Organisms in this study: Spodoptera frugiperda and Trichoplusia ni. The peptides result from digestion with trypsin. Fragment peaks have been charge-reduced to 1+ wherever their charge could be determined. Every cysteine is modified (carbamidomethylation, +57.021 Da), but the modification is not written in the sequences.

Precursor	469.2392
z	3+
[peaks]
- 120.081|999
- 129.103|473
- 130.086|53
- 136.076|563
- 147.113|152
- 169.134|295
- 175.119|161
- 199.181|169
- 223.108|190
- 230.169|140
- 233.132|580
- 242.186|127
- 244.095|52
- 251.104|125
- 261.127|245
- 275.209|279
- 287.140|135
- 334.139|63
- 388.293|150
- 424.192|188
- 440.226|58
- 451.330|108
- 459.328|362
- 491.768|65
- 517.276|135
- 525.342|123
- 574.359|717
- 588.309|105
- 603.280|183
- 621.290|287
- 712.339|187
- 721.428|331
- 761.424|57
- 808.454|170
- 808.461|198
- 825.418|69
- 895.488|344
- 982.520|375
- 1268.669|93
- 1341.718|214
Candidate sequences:
1. M(ox)LYSSSFDALKK, very strong
Chemical formula: C63H100N14O20S; Theoretical neutral mass: 1404.6959 Da; Cleavages seen: 10 of 11; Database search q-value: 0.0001; Order not fixed by the main ion series: M1-L2
Peak annotations:
- immonium F, 120.081
- y1-18, 129.103
- y1-17, 130.086
- immonium Y, 136.076
- y1, 147.113
- internal YS-28, 223.108
- y4^2, 230.169
- a2, 233.132
- internal LK, 242.186
- internal YS, 251.104
- b2, 261.127
- y2, 275.209
- internal FDA, 334.139
- y3, 388.293
- b3, 424.192
- y4, 459.328
- y9^2, 491.768
- y5, 574.359
- b11-18^2, 621.290
- y6, 721.428
- y7, 808.454
- y8, 895.488
- y9, 982.520